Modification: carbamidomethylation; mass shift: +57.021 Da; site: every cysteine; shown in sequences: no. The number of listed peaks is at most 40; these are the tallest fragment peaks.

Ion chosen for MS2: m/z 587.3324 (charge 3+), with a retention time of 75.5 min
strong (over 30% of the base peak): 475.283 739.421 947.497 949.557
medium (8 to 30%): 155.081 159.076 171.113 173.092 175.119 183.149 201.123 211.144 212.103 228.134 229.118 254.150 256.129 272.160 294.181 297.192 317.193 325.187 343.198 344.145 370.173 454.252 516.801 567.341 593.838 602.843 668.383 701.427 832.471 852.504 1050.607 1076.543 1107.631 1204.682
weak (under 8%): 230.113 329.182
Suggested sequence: LGTAVNPGTPLATIHAAR
Match probability: 99%
Other possibilities: n/a
Formula: C77H130N24O23; Error: +0.7 ppm; Share of listed intensity explained: 82%; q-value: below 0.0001; From protein: Thymidine phosphorylase (deoA, Q5LPB9); Residues: 385-402; Protein's organism: Ruegeria pomeroyi
Peak labels:
internal PG: 155.081
internal GT: 159.076
b2: 171.113
internal TA: 173.092
y1: 175.119
internal PL-CO: 183.149
internal PL: 211.144
internal NP: 212.103
internal GTA: 230.113
b3-H2O: 254.150
internal PGT: 256.129
b3: 272.160
y3: 317.193
b4-H2O: 325.187
internal GTAV: 329.182
b4: 343.198
internal NPGT: 370.173
y4: 454.252
y9 2+: 475.283
y10-H2O 2+: 516.801
y5: 567.341
y12-H2O 2+: 593.838
y12 2+: 602.843
y6: 668.383
y7: 739.421
y8: 852.504
y9: 949.557
y10: 1050.607
y11: 1107.631
y12: 1204.682

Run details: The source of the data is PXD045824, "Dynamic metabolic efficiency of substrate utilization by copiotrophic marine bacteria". The study covers Alteromonas macleodii and Ruegeria pomeroyi DSS-3. Sample conditions: strain: DSS-3; material: cells; medium: glucose + acetate. Proteins were digested with trypsin. The peptides were measured on Orbitrap Fusion.